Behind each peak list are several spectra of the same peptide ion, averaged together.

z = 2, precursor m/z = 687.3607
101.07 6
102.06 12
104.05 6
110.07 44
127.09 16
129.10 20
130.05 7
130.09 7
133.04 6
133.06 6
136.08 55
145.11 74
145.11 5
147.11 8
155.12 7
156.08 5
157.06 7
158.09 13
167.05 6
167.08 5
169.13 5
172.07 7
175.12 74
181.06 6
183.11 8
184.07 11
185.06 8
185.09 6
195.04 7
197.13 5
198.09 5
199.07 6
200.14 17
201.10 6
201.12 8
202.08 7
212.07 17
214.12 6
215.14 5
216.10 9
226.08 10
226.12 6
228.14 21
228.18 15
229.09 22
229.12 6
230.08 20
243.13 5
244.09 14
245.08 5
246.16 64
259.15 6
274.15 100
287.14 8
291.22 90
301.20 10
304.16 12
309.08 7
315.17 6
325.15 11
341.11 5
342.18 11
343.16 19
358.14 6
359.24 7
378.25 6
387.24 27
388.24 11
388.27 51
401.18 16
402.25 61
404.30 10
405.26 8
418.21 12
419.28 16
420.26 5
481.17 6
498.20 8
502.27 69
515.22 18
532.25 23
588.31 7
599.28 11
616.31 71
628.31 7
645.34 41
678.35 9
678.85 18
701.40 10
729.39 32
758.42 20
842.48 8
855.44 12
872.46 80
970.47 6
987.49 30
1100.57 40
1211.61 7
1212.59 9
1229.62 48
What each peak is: 102.06 (immonium E); 145.11 (intact tag); 158.09 (y1-NH3); 175.12 (y1); 200.14 (int. NI-CO); 201.10 (int. NN-CO); 201.12 (int. LD-CO); 202.08 (int. DN-CO); 216.10 (int. NE-CO); 226.08 (int. NE-H2O); 228.14 (int. NI); 229.09 (int. NN); 229.12 (int. LD); 230.08 (int. DN); 244.09 (int. NE); 246.16 (a1); 274.15 (b1); 287.14 (y2-NH3); 304.16 (y2); 342.18 (int. LNN); 343.16 (int. LDN); 358.14 (int. NNE); 359.24 (a2); 387.24 (b2); 388.24 (b2 13C); 401.18 (y3-NH3); 418.21 (y3); 502.27 (b3); 515.22 (y4-NH3); 532.25 (y4); 588.31 (a4); 599.28 (b4-NH3); 616.31 (b4); 628.31 (y5-NH3); 645.34 (y5); 678.85 (parent-NH3²⁺); 701.40 (a5); 729.39 (b5); 758.42 (y6); 842.48 (b6); 855.44 (y7-NH3); 872.46 (y7); 970.47 (y8-NH3); 987.49 (y8); 1100.57 (y9)
Best hit: (itraq4)-ELDNILNNER
Assignment confidence: 99%
Also possible: nothing close
PTMs: an iTRAQ 4-plex tag on the N-terminus
Elemental formula: C54[13C]3H96N17[15N]O21
Calculated monoisotopic mass: 1372.7068 Da
Backbone bonds with an ion: 9 of 9
Order taken from the database: none

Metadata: The sample originates from Plasmodium falciparum. Fragmentation = HCD.